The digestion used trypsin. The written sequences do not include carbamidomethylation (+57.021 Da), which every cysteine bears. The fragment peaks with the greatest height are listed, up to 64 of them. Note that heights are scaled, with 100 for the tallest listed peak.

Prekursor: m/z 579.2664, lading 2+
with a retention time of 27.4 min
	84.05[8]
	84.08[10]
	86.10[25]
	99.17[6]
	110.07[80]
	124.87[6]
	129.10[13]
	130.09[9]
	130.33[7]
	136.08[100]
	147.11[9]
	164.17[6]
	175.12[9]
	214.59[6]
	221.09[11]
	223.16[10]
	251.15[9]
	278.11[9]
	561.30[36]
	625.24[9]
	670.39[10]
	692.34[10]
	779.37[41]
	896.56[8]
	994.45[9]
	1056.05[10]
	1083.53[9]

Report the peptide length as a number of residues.
Length: 11 residues.

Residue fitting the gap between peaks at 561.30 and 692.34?
The spacing comes out at 131.04. That corresponds to methionine (M), residue mass 131.04.

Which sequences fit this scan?
1. YGGTSMGSIER	very high

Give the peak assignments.
imm(E-18) = 84.05; imm(L/I) = 86.10; imm(Y) = 136.08; y1 = 175.12; b2 = 221.09; b3 = 278.11; y5 = 561.30; y6 = 692.34; y7 = 779.37